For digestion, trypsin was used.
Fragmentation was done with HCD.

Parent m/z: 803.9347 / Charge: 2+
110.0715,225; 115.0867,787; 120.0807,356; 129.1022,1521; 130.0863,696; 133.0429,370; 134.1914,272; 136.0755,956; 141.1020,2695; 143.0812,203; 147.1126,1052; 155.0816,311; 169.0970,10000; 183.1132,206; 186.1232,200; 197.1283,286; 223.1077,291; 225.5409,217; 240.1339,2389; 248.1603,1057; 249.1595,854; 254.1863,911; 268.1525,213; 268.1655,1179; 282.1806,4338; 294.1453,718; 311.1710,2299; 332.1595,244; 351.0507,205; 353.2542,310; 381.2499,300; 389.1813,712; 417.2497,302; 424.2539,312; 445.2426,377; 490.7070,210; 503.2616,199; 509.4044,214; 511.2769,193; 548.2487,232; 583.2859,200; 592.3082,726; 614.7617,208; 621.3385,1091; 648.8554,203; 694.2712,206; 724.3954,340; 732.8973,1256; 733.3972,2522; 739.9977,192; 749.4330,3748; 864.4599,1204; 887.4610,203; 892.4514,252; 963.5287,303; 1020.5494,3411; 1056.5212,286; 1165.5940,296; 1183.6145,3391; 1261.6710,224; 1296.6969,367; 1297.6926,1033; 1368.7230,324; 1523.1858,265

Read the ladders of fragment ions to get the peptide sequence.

Neutral mass 1605.855 Da (precursor m/z 803.9347, 2+).

y series, reading in from the C-terminus, initial value water plus a proton (19.018):
y1 147.1126: +128.0948 = K
y2 248.1603: +101.0477 = T
y 749.4330: +501.2727 = a gap of unknown composition
y 864.4599: +115.0269 = D
y 963.5287: +99.0688 = V
y 1020.5494: +57.0207 = G
y 1183.6145: +163.0651 = Y
y 1296.6969: +113.0824 = L/I
Gap from the last y ion to MH+: 310.17 = a gap of unknown composition

b series | from N-terminus | start H+ (1.007):
b 143.0812: +142.0739 = tentatively A + A
b 240.1339: +97.0527 = P
b 311.1710: +71.0371 = A
b 424.2539: +113.0829 = L/I

From these steps alone: [gap 142.0739]PALYGVD[gap 501.2727]TK. Any L could be I.

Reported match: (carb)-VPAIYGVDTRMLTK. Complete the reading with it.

142.0739: (carb)-V, 142.074 by calculation
501.2727: TRML, 501.273 by calculation
Total: 1605.855 Da calculated, 1605.855 Da from the precursor.

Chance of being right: 85%
Peak assignments: {"115.0867": "a1", "129.1022": "y1-H2O", "130.0863": "y1-NH3", "136.0755": "imm(Y)", "141.1020": "internal-PA-CO", "143.0812": "b1", "147.1126": "y1", "169.0970": "internal-PA", "240.1339": "b2", "248.1603": "y2", "282.1806": "internal-PAI", "311.1710": "b3", "424.2539": "b4", "445.2426": "internal-PAIY", "592.3082": "y10++", "648.8554": "y11++", "732.8973": "y13++", "749.4330": "y6", "864.4599": "y7", "963.5287": "y8", "1020.5494": "y9", "1165.5940": "y10-H2O", "1183.6145": "y10", "1296.6969": "y11"}